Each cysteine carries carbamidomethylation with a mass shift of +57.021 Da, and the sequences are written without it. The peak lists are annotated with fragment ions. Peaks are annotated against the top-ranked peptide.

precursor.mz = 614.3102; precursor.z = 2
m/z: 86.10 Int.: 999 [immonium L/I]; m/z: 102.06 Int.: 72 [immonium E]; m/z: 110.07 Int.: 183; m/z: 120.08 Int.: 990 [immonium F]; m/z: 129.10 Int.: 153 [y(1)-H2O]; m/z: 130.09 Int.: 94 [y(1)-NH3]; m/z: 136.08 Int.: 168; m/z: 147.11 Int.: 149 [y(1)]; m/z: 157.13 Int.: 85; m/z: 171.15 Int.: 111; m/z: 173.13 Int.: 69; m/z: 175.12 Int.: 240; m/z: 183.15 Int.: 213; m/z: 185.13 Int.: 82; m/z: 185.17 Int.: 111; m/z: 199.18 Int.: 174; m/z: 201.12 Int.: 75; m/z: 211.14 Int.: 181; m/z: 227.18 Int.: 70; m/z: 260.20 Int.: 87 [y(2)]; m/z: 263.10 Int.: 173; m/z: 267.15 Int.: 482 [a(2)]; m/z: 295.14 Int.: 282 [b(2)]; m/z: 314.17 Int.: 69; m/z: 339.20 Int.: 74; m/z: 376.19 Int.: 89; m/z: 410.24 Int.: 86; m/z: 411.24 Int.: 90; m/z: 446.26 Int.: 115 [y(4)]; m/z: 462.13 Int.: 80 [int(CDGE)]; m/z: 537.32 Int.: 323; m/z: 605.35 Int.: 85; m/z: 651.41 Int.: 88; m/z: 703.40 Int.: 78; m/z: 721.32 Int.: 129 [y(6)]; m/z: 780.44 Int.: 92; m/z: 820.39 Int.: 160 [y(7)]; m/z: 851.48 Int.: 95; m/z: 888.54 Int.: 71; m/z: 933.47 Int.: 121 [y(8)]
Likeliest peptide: FFIVCDGELK
Match probability: 99%
Mods: only the fixed ones
Formula: C57H86N12O16S
Calculated monoisotopic mass: 1226.6005 Da
Cleavages seen: 6 of 9
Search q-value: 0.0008
Protein match: Uncharacterized integrin beta-like protein C05D9.3 (C05D9.3, Q9GYK2)
Location: 155-164
Protein's organism: Caenorhabditis elegans
Observed mass: 1226.606 Da
Order not shown by the fragments: C5-D6, G7-E8

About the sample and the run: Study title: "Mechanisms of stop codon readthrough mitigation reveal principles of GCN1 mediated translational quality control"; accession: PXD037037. Organisms in this study: Caenorhabditis elegans and Homo sapiens. Proteolysis was carried out with trypsin. Acquisition details: instrument Q Exactive HF, fragmentation HCD.